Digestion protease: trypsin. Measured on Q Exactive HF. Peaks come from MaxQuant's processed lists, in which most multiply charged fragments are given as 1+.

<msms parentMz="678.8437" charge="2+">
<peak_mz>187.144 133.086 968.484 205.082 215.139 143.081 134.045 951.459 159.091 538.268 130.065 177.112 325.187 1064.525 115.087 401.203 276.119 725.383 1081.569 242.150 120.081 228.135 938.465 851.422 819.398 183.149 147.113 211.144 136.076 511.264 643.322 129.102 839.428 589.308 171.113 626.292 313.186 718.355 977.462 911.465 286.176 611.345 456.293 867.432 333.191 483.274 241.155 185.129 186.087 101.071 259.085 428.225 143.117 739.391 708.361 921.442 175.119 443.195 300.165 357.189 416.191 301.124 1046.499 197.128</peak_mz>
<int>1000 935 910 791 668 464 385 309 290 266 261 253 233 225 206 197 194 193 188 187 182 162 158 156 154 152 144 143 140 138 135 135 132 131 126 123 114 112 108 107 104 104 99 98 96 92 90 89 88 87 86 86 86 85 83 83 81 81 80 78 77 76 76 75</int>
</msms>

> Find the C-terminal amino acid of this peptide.
D (aspartate).

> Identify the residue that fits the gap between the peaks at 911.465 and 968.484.
A gap of 57.019 fits glycine (G), residue mass 57.021.

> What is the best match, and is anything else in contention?
TLADPLNWGLAAD, 99%

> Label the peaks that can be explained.
187.144  a2
968.484  b9
205.082  y2
215.139  b2
143.081  int AA
134.045  y1
951.459  b9-NH3
159.091  imm(W)
325.187  int PLN
115.087  int AA-CO
401.203  b4
276.119  y3
725.383  b7
1081.569  b10
242.150  int GLA
228.135  int LN
938.465  y9-H2O
183.149  int PL-CO
211.144  int PL
511.264  int PLNW
171.113  int GL
313.186  int GLAA
911.465  b8
286.176  b3
611.345  b6
185.129  int LA
143.117  int GL-CO
708.361  b7-NH3
357.189  int WGL
197.128  b2-H2O

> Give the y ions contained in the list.
y1, y2 and y3.